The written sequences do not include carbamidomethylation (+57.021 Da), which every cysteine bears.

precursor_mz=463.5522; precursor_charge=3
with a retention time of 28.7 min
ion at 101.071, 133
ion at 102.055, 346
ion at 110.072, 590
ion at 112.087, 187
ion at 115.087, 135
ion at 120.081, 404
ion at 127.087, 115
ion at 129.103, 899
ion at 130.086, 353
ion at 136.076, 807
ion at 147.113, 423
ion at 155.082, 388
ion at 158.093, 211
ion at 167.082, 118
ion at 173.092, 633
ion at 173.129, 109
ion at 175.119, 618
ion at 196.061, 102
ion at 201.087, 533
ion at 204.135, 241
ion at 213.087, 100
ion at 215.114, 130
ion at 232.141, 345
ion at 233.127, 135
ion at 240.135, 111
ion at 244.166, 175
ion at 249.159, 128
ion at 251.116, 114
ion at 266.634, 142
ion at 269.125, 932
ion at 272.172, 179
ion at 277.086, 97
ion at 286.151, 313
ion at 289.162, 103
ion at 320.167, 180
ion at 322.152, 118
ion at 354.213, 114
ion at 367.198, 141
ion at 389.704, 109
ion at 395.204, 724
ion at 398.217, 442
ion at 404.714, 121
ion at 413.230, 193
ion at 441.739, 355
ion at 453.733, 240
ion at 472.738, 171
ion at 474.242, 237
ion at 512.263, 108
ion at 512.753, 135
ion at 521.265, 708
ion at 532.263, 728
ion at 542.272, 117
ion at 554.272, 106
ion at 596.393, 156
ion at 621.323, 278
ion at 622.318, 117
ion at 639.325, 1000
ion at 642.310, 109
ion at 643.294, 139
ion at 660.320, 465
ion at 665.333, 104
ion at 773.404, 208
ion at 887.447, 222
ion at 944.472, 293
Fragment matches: y1+ 175.119, y2+ 232.141, y3+ 395.204, y4+ 532.263, y4++ 266.634, y5+ 660.320, y6+ 773.404, y7+ 887.447, y8+ 944.472, y8++ 472.738, y9++ 521.265, b2+ 201.087, y1-NH3+ 158.093, y2-NH3+ 215.114, y5-NH3+ 643.294, y5-NH3++ 322.152, y9-NH3++ 512.753, a2+ 173.092, internal PG-CO 127.087, internal PG 155.082, internal PGN 269.125, internal EM[Oxidation] 277.086, internal LQHY 542.272, imm. Q 101.071, imm. E 102.055, imm. H 110.072, imm. R-NH3 112.087, imm. Y 136.076
ID: AEM[Oxidation]PGNLQHYGR
Confidence: high
Elemental formula: C58H89N19O19S
Explained intensity: 55%
Backbone bonds with an ion: 10 of 11
Taxon: Homo sapiens
Observed mass: 1387.635 Da
Order not fixed by the main ion series: A1-E2

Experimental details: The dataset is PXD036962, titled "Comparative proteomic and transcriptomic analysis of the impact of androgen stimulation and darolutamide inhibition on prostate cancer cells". The sample originates from Homo sapiens. Cleaved with trypsin. Instrument: Q Exactive Plus (fragmentation by HCD).